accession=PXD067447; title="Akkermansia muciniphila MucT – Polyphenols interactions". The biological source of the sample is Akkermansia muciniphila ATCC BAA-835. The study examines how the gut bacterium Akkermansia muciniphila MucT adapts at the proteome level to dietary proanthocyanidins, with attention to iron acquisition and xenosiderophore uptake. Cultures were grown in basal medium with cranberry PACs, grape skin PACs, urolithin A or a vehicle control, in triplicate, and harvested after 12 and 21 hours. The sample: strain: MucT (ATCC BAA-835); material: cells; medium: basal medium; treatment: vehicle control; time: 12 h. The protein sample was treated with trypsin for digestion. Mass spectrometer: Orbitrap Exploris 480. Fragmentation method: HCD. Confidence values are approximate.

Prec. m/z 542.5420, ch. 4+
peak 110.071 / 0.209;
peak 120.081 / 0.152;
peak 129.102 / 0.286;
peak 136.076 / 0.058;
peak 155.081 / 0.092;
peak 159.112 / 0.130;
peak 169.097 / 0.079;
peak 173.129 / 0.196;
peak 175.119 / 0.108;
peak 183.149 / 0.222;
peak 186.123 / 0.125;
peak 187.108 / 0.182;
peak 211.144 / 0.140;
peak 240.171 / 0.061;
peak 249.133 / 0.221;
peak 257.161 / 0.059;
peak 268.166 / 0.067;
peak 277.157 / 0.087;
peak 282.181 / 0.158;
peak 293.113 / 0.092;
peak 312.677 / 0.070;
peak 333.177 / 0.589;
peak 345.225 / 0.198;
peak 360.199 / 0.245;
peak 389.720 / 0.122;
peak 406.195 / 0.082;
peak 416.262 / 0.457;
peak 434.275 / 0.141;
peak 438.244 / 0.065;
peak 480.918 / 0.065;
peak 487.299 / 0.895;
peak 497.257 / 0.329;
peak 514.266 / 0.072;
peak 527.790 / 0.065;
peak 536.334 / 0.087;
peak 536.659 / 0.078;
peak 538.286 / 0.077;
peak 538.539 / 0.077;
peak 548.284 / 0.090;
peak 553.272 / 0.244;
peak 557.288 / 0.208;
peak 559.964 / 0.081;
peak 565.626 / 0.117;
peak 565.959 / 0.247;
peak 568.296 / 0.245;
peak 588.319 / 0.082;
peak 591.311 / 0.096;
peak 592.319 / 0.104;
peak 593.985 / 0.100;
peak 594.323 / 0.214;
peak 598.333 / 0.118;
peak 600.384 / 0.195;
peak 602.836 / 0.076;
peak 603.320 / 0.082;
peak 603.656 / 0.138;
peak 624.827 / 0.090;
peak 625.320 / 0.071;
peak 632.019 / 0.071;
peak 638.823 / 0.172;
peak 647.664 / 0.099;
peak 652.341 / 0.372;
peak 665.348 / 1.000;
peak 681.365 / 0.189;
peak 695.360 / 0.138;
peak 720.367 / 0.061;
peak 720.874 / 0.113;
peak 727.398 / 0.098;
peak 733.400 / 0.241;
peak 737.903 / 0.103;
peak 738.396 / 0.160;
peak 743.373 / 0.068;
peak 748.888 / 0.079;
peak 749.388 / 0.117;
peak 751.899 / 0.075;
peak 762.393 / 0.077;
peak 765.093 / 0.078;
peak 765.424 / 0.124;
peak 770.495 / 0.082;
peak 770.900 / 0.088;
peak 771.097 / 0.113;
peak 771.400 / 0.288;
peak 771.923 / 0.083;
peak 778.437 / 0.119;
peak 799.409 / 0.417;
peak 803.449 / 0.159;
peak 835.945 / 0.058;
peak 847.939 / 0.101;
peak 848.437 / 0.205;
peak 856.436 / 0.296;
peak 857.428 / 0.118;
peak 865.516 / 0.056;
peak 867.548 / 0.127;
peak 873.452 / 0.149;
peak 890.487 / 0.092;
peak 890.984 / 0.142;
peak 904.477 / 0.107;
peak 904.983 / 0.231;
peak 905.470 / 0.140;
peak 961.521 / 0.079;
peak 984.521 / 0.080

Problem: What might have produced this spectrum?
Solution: (-17.03)-QAVRDVFGKEYLLPAHQGR
Certainty: 0.99

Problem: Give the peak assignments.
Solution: y1 at 175.119; y3 at 360.199; y4 at 497.257; y4^2 at 249.133; y5 at 568.296; y6 at 665.348; y6^2 at 333.177; y7 at 778.437; y7^2 at 389.720; y9^2 at 527.790; y10^2 at 592.319; b4 at 438.244; b5 at 553.272; b6 at 652.341; b7 at 799.409; b8 at 856.436; b9 at 984.521; b10^2 at 557.288; b11^2 at 638.823; b12^2 at 695.360; b13^2 at 751.899; b15^2 at 835.945; b16^2 at 904.477; b16^3 at 603.320; b10-H2O^2 at 548.284; a2 at 155.081; precursor-NH3^4 at 538.286; LPA internal at 282.181; EYL internal at 406.195; Imm-H at 110.071; Imm-F at 120.081; Imm-Y at 136.076; precursor-NH3^4 M+1 at 538.539; b16^3 M+1 at 603.656; b16^2 M+1 at 904.983
Probable second peptide in the scan: VSLPLSEDHSVLRPAHTPGLIAAAVR, 5+, precursor 542.11. Ions: b2 at 187.108; y3 at 345.225; y4 at 416.262; y5 at 487.299; y6 at 600.384